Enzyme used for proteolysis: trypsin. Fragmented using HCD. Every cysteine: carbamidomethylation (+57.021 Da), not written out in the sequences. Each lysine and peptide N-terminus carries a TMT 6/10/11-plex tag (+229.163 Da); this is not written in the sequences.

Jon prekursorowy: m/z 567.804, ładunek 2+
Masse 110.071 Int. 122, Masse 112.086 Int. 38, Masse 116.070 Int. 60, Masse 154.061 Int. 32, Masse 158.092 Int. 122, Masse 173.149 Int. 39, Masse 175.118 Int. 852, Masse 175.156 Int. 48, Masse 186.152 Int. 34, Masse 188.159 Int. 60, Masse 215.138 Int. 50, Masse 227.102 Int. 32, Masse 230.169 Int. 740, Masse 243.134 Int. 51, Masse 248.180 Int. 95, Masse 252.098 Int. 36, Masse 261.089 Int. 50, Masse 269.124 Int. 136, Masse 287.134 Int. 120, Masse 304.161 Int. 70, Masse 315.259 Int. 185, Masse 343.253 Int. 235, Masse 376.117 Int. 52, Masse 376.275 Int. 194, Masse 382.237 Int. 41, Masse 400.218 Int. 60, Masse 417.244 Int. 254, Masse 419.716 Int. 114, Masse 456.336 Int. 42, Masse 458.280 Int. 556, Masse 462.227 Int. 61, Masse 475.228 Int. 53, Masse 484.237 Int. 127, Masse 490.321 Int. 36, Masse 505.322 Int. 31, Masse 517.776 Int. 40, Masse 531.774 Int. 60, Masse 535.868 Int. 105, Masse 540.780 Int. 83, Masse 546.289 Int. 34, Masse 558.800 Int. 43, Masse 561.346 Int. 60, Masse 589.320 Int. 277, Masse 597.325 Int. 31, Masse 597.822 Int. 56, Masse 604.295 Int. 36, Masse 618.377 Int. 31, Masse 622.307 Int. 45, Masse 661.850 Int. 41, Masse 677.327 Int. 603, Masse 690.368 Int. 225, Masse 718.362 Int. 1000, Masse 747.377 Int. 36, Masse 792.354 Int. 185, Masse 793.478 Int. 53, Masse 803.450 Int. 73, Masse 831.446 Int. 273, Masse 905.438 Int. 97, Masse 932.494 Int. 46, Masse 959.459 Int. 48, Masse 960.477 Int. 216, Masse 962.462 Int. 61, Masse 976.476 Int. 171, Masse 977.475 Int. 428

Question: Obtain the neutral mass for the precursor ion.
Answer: 1133.593 Da, where the mass equals 2 times (m/z − 1.00728).

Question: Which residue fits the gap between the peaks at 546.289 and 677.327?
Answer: Peak-to-peak difference 131.038; matches methionine (M), residue mass 131.040.

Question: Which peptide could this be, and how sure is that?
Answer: {"LDMEIER": "99%"}

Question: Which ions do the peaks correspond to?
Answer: imm(R-NH3) at 112.086, y(1)-NH3 at 158.092, y(1) at 175.118, internal EI-CO at 215.138, whole tag at 230.169, internal EI at 243.134, internal ME at 261.089, y(2)-NH3 at 287.134, y(2) at 304.161, a(1) at 315.259, b(1) at 343.253, internal DME at 376.117, y(3)-NH3 at 400.218, y(3) at 417.244, b(2) at 458.280, y(4) at 546.289, precursor-H2O^2+ at 558.800, b(3) at 589.320, y(5) at 677.327, a(4) at 690.368, b(4) at 718.362, y(6) at 792.354, a(5) at 803.450, b(5) at 831.446

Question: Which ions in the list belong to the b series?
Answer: b1, b2, b3, b4 and b5.